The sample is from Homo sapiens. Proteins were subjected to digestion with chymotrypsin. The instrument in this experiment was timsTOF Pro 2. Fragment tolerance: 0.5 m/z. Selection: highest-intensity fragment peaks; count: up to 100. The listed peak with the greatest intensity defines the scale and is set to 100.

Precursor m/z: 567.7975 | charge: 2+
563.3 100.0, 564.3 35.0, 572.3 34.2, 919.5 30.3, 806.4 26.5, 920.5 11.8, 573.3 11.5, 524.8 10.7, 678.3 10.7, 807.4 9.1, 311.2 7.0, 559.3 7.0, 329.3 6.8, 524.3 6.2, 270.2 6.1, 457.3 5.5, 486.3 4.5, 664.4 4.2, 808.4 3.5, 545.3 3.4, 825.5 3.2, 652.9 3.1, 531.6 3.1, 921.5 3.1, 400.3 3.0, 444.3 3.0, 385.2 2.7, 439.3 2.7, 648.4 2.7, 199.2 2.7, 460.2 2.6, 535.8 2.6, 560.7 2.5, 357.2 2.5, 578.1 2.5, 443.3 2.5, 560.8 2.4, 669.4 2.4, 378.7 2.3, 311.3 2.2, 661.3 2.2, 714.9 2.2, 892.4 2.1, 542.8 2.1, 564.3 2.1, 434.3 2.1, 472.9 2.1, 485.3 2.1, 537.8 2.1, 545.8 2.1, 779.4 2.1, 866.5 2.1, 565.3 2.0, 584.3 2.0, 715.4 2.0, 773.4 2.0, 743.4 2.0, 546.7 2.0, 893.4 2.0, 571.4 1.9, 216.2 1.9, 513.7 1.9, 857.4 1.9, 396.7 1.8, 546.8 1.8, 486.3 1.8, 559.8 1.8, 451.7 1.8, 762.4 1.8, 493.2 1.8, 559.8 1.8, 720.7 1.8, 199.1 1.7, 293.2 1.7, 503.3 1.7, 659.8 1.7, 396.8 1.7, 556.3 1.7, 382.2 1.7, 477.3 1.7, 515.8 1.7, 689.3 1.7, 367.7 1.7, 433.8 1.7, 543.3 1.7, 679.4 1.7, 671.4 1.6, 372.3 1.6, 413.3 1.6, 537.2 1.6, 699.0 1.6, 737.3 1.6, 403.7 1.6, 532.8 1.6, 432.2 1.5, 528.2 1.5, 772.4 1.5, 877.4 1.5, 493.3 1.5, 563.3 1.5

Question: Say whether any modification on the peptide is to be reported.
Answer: No.

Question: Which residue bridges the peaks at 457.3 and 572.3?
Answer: For a gap of 115.0, the match is aspartate (D), with residue mass 115.0.

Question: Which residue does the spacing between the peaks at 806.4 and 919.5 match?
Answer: Gap 113.1: leucine or isoleucine (L/I), residue mass 113.1.

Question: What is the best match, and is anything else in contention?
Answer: SKLQDPRQY, confident, 99%

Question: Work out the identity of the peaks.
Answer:
563.3: y4
572.3: b5
919.5: y7
806.4: y6
920.5: y7 isotope
573.3: b5 isotope
678.3: y5
807.4: y6 isotope
311.2: b3-H2O
329.3: b3
524.3: y8 2+
457.3: b4
545.3: y4-H2O
825.5: b7
439.3: b4-H2O
199.2: b2-NH3
669.4: b6
661.3: y5-NH3
564.3: y4 isotope
679.4: y5 isotope

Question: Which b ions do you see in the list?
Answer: b3, b4, b5, b6 and b7.

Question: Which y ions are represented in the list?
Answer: y4, y5, y6, y7 and y8.

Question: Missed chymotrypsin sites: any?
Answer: Cleavage did not occur after L3; the total is 1.

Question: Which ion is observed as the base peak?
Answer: The ion observed at m/z 563.3 is y4. It represents the last 4 residues (PRQY), charge 1+.